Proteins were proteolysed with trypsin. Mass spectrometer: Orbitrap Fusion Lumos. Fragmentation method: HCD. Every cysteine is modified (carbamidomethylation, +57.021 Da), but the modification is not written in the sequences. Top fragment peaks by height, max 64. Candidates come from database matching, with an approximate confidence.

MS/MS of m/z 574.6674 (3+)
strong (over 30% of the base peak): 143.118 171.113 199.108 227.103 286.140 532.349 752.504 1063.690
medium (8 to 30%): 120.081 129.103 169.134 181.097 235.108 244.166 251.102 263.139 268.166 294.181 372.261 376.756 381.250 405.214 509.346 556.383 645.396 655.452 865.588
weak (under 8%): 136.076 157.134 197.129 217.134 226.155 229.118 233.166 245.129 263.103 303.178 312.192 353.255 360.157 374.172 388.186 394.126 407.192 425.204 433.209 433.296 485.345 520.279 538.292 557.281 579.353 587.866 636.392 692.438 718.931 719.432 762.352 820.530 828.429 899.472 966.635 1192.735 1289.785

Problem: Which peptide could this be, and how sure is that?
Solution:
  GIDFPEPTLPVAIKPK | confident

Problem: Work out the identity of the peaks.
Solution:
imm F 120.081
y1-H2O 129.103
a2 143.118
int PV-CO 169.134
b2 171.113
int PT-H2O 181.097
int PV 197.129
int PT 199.108
int FP-CO 217.134
y2-H2O 226.155
int PE 227.103
int ID 229.118
int DF-CO 235.108
y2 244.166
int FP 245.129
int DF 263.103
int PVA 268.166
b3 286.140
int PTL-H2O 294.181
int PTL 312.192
int DFP 360.157
y3 372.261
int FPE 374.172
y7²⁺ 376.756
int LPVA 381.250
a4 405.214
int PEPT 425.204
b4 433.209
y8²⁺ 433.296
y4 485.345
int PVAIK 509.346
y10²⁺ 532.349
int PEPTL 538.292
y5 556.383
int PTLPVA 579.353
y11-H2O²⁺ 587.866
y12-H2O²⁺ 636.392
y12²⁺ 645.396
y6 655.452
y13²⁺ 718.931
y13²⁺+i 719.432
y7 752.504
y8 865.588
y9 966.635
y10 1063.690
y11 1192.735
y12 1289.785
Likely interfering peptide: DYDAVFIATGLHASSR (3+, m/z 574.95): b3 394.126, y5 557.281, y8 828.429, y9 899.472